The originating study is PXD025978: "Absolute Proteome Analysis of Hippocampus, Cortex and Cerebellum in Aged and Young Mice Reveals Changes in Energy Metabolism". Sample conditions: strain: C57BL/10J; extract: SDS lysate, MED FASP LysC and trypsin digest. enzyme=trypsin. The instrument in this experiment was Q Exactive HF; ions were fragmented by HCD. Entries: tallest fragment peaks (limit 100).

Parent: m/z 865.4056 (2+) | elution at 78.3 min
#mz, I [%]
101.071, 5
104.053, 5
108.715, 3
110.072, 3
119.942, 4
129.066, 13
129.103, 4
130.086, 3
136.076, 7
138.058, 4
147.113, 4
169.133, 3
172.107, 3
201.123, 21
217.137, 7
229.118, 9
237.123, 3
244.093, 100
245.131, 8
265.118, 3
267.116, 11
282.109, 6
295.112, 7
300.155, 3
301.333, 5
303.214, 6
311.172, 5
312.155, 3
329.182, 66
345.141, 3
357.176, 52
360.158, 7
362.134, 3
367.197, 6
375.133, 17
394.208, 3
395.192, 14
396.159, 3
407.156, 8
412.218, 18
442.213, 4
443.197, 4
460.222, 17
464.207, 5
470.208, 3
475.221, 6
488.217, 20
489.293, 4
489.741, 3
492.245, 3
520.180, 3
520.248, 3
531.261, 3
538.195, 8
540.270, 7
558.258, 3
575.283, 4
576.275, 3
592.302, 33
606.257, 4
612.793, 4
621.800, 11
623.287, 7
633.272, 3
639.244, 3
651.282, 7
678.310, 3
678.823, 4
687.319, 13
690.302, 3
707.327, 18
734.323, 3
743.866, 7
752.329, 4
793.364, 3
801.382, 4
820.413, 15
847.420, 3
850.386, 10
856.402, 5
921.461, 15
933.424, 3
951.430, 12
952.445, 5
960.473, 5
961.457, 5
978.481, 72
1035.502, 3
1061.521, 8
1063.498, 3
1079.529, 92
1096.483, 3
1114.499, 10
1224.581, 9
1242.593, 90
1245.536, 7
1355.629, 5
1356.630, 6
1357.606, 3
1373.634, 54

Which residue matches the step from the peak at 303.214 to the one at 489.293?
Difference 186.079, in line with tryptophan (W) (residue mass 186.079).

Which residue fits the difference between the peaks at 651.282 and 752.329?
They sit 101.047 apart, and that matches threonine (T) (residue mass 101.048).

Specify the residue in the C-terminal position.
Lysine (K).

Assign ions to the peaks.
101.071 [a2], 104.053 [immonium M], 129.066 [b2], 129.103 [y1-H2O], 130.086 [y1-NH3], 136.076 [immonium Y], 147.113 [y1], 201.123 [internal DI-CO], 217.137 [internal IM-CO], 229.118 [internal DI], 237.123 [internal YT-CO], 244.093 [b3], 245.131 [internal IM], 265.118 [internal YT], 267.116 [internal MY-CO], 295.112 [internal MY], 300.155 [internal ADI], 303.214 [y2], 329.182 [a4], 357.176 [b4], 360.158 [internal DIM], 396.159 [internal MYT], 460.222 [a5], 470.208 [b5-H2O], 488.217 [b5], 489.293 [y3], 489.741 [y8^2], 531.261 [y9-H2O^2], 540.270 [y9^2], 592.302 [y4], 612.793 [y10-H2O^2], 621.800 [y10^2], 623.287 [a6], 633.272 [b6-H2O], 651.282 [b6], 678.310 [y11-H2O^2], 687.319 [y11^2], 690.302 [y5-NH3], 707.327 [y5], 734.323 [b7-H2O], 743.866 [y12^2], 752.329 [b7], 801.382 [y13^2], 820.413 [y6], 856.402 [p-H2O^2], 921.461 [y7], 960.473 [y8-H2O], 961.457 [y8-NH3], 978.481 [y8], 1061.521 [y9-H2O], 1079.529 [y9], 1224.581 [y10-H2O], 1242.593 [y10], 1355.629 [y11-H2O], 1356.630 [y11-H2O iso1], 1373.634 [y11]

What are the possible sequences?
GADIMYTGTLDCWRK
Probability correct: 99%